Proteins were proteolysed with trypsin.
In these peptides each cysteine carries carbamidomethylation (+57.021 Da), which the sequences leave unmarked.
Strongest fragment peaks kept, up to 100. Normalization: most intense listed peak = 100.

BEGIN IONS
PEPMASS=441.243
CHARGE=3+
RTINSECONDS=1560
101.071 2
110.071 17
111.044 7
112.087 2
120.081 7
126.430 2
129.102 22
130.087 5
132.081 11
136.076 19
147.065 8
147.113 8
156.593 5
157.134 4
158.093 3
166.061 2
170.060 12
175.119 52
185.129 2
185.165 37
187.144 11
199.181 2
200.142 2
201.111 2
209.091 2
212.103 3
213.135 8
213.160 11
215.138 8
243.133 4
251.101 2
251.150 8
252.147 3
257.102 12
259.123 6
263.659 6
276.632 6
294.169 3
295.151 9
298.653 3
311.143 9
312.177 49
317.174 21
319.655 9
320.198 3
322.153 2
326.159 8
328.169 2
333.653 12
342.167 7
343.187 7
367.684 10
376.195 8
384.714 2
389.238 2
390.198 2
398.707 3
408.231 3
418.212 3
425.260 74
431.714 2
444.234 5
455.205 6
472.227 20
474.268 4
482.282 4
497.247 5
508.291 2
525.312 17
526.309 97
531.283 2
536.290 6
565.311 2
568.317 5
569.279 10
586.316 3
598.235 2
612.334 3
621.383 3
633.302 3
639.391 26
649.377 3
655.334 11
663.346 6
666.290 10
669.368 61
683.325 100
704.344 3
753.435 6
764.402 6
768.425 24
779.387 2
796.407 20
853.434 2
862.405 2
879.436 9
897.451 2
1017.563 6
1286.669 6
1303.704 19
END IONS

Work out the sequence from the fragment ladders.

Precursor: m/z 441.243; charge: 3+; neutral mass: 1320.707 Da.

Here is the y series, read from the C-terminus and starting from water plus a proton (19.018):
y1 175.119: +156.101 = R
y2 312.177: +137.058 = H
y3 425.260: +113.083 = L/I
y4 526.309: +101.049 = T
y5 639.391: +113.082 = L/I
y6 753.435: +114.044 = N
The whole peptide (MH+) lies 568.28 above the last y ion, matching an unassigned stretch

Beginning at a proton (1.007), read the b ions from the N-terminus:
b2 343.187: +342.180 = a gap, perhaps R + W
b3 472.227: +129.040 = E
b4 569.279: +97.052 = P
b5 683.325: +114.046 = N
b6 796.407: +113.082 = L/I
b7 897.451: +101.044 = T
Whole peptide (MH+, less water) minus the last b ion: 406.25 = an unassigned stretch

Result: <gap 342.180>EPNLTLHR, incomplete where a mass is shown. L = Leu or Ile.

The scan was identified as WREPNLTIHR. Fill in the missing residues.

342.180 Da is WR, whose residues add up to 342.180.
Total: 1320.705 Da calculated, 1320.707 Da from the precursor.

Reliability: very high, 99%
Peak assignments: b5 = 683.325, y4 = 526.309, y3 = 425.260, y1 = 175.119, y2 = 312.177, y5 = 639.391, b6 = 796.407, b3 = 472.227, imm H = 110.071, b5-NH3 2+ = 333.653, int(LT-CO) = 187.144, a5 = 655.334, b4 = 569.279, b5-NH3 = 666.290, b7-H2O = 879.436, y2-NH3 = 295.151, int(IH) = 251.150, y3 2+ = 213.135, b2-NH3 = 326.159, int(LT) = 215.138, b2 = 343.187, b5 2+ = 342.167, b3-NH3 = 455.205, y4 2+ = 263.659, b4-NH3 2+ = 276.632, y6 = 753.435, y2 2+ = 156.593, a3 = 444.234, y9 2+ = 568.317, int(REPN) = 497.247, y3-NH3 = 408.231, b6 2+ = 398.707, int(PN) = 212.103, y5-H2O = 621.383, y5 2+ = 320.198, y1-NH3 = 158.093, y2-H2O = 294.169, b7 = 897.451, y4-H2O = 508.291, b6-NH3 2+ = 390.198, imm R-NH3 = 112.087, b6-NH3 = 779.387